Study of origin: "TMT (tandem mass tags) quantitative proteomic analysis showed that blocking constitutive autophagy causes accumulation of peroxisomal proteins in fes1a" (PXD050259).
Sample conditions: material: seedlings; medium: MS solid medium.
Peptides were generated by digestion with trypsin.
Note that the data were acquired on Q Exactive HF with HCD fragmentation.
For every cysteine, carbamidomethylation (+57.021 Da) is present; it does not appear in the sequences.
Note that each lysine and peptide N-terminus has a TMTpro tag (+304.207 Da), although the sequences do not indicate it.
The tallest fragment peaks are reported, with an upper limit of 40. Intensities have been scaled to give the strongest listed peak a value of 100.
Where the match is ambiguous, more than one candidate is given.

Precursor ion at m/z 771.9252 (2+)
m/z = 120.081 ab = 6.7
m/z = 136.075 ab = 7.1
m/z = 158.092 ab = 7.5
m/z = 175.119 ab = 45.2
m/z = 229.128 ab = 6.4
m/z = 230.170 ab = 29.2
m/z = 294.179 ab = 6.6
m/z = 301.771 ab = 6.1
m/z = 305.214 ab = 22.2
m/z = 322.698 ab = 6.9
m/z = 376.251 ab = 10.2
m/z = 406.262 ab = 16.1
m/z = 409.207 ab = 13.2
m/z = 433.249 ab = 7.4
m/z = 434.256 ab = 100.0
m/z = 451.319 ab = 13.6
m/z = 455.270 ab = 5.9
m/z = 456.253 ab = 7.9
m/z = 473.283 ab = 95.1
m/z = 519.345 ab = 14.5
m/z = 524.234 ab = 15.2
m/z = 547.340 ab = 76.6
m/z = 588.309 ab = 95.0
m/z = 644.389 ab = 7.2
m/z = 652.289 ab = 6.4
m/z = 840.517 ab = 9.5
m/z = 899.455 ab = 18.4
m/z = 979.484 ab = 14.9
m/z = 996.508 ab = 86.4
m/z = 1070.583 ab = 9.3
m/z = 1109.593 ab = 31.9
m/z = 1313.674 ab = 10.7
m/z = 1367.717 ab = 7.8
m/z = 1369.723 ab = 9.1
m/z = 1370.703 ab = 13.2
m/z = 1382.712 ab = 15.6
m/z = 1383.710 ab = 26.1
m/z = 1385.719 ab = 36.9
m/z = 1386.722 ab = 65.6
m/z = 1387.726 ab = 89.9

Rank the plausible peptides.
ELPPVDDQVAR
Certainty: confident, 99%

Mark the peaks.
158.092 = y1-NH3, 175.119 = y1, 229.128 = y2-NH3, 294.179 = int. PPV, 305.214 = tag ion, 406.262 = a1, 409.207 = int. PPVD, 434.256 = b1, 455.270 = y4-H2O, 456.253 = y4-NH3, 473.283 = y4, 519.345 = a2, 524.234 = int. PPVDD, 547.340 = b2, 588.309 = y5, 644.389 = b3, 652.289 = int. PPVDDQ, 840.517 = b5, 899.455 = y8, 979.484 = y9-NH3, 996.508 = y9, 1109.593 = y10

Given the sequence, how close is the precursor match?
The error is -1.0 ppm relative to the theoretical m/z of 771.9260.

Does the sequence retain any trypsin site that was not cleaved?
No.

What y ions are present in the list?
y1, y4, y5, y8, y9 and y10.

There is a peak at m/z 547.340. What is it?
The ion b2 gives the peak at m/z 547.340; it corresponds to the first 2 residues (EL), charge 1+.